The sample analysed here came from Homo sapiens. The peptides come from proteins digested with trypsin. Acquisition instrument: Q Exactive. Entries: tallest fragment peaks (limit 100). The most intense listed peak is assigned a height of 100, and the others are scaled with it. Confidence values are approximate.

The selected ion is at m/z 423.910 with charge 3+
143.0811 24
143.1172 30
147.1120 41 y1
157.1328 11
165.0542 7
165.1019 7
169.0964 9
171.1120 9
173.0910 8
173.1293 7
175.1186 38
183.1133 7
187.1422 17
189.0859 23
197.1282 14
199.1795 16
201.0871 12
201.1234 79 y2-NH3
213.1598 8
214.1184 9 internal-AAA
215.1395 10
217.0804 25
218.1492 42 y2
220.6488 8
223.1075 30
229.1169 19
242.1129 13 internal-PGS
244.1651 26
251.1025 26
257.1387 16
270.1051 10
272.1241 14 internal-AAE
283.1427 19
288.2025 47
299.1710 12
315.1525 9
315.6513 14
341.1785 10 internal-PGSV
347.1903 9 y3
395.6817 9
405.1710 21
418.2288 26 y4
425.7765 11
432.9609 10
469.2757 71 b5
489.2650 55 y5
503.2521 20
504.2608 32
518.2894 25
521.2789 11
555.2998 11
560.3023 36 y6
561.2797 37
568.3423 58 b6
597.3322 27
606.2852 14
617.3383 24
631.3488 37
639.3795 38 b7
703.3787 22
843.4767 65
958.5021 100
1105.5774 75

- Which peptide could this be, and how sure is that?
  KPGSVVAAAAAEAK (confident, 99%)

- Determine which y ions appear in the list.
  y1, y2, y3, y4, y5 and y6.

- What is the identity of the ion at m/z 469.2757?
  It is b5 at m/z 469.2757: the first 5 residues (KPGSV), charge 1+.

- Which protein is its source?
  Methyl-CpG-binding protein 2 (MECP2, P51608), residues 271 to 284.